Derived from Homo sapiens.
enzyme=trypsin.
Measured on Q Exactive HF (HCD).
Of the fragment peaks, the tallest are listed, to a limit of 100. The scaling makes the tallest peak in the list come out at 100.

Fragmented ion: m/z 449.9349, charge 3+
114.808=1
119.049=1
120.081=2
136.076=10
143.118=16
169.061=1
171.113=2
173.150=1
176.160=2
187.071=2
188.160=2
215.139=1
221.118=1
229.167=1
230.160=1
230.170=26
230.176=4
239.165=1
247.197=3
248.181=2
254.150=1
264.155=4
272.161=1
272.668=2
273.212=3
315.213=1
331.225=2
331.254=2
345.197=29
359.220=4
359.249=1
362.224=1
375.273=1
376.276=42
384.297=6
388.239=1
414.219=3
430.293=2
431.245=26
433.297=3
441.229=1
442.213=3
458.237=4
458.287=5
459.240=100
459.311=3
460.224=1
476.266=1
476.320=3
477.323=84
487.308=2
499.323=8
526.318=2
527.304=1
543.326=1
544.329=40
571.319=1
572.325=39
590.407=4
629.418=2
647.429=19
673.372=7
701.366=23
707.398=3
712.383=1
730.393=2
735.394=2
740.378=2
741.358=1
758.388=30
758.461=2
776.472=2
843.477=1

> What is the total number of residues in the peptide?
Residues: 8.

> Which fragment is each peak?
376.276 -> y1 +K(+229.16), 776.472 -> y5, 345.197 -> b1 +(+229.16)-D, 459.240 -> b2 +N, 572.325 -> b3 +L, 673.372 -> b4 +T, 843.477 -> b6 +AV, 359.249 -> y1-17, 487.308 -> y2-18, 758.461 -> y5-18, 441.229 -> b2-18, 442.213 -> b2-17, 431.245 -> a2, 544.329 -> a3, 143.118 -> int AV-28, 171.113 -> int AV, 215.139 -> int LT, 254.150 -> int TAV-18, 272.161 -> int TAV, 230.170 -> tag ion

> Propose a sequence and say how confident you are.
* (+229.16)-DNLTAVEK(+229.16) (prob. 0.98)

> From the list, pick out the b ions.
b1, b2, b3, b4 and b6.